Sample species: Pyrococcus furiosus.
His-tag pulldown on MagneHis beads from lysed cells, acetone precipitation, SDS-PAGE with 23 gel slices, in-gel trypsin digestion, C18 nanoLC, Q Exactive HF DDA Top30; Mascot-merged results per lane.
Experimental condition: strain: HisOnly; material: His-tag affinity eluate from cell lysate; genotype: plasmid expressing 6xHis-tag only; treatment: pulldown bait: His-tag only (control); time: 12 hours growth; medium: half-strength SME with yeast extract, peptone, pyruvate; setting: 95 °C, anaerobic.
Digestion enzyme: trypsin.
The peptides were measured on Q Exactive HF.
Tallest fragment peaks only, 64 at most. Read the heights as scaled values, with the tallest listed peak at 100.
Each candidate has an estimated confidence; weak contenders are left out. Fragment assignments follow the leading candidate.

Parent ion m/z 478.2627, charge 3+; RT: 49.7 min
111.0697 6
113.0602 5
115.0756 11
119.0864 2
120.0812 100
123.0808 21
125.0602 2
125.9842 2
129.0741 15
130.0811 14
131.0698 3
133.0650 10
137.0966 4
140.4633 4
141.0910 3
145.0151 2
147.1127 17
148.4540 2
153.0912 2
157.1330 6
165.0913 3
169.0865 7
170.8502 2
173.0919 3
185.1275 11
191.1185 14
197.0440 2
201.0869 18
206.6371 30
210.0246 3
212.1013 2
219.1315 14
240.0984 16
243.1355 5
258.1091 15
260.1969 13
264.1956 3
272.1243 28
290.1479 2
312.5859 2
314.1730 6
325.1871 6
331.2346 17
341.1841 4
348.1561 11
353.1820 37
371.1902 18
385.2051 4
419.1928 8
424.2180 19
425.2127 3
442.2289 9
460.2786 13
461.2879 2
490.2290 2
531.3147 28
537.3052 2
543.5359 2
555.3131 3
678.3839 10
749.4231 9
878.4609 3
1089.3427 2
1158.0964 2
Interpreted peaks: 147.1127 is y1; 260.1969 is y2; 331.2346 is y3; 460.2786 is y4; 531.3147 is y5; 678.3839 is y6; 749.4231 is y7; 878.4609 is y8; 258.1091 is b2; 371.1902 is b3; 442.2289 is b4; 555.3131 is b5; 240.0984 is b2-H2O; 353.1820 is b3-H2O; 424.2180 is b4-H2O; 537.3052 is b5-H2O; 157.1330 is int(LA-CO); 173.0919 is int(EA-CO); 185.1275 is int(LA); 201.0869 is int(EA); 243.1355 is int(IE); 272.1243 is int(AEA); 290.1479 is int(AFA); 314.1730 is int(AIE); 348.1561 is int(EAF); 419.1928 is int(EAFA); 120.0812 is immonium F
Call: EQLAIEAFAEALK (confidence 0.99)
Chemical formula: C65H105N15O21
Share of listed intensity explained: 66%
Backbone bonds with an ion: 11 of 12
Protein's organism: Pyrococcus furiosus
Order taken from the database: E1-Q2